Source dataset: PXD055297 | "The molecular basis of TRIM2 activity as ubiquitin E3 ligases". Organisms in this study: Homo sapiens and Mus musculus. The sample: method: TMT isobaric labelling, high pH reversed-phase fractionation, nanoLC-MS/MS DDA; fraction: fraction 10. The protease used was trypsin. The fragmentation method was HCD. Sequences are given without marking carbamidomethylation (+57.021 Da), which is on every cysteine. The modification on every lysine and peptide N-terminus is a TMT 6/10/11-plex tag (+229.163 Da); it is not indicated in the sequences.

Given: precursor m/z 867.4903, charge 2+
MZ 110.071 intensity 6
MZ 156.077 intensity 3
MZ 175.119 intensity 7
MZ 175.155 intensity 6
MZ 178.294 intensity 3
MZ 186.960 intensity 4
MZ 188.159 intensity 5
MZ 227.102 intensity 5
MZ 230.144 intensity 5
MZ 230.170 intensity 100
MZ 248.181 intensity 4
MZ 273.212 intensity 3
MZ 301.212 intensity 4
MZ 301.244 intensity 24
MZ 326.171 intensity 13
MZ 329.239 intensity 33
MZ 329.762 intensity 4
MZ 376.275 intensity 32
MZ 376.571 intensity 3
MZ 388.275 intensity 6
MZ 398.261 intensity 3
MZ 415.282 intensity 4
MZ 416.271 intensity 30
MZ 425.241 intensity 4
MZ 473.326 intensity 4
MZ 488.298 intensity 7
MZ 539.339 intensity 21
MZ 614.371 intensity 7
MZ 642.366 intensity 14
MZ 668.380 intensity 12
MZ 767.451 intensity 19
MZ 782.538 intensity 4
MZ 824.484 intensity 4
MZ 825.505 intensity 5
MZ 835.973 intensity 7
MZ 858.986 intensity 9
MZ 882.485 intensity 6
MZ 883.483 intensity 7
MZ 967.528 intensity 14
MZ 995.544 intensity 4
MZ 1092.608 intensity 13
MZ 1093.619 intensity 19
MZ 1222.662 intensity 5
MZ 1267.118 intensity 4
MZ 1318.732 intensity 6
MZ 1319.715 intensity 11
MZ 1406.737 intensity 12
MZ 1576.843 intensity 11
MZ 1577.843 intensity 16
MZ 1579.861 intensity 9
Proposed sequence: VSPEPLDVEYK (firm, 99%)
PTMs: only the fixed ones; Elemental formula: C74[13C]8H130N14[15N]2O24; Mass error: +0.4 ppm; Cleavages seen: 8 of 10; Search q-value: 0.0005; Organism: Mus musculus; Residues whose order the peaks leave open: P3-E4, P5-L6
Marked peaks:
- tag ion, 230.170
- b1, 329.239
- y1, 376.275
- b2, 416.271
- a1, 301.244
- y2, 539.339
- y4, 767.451
- b7, 967.528
- b4, 642.366
- y7, 1092.608
- internal PLD, 326.171
- y3, 668.380
- a4, 614.371
- a2, 388.275
- y5, 882.485
- internal PE, 227.102
- internal PLDV, 425.241
- b2-H2O, 398.261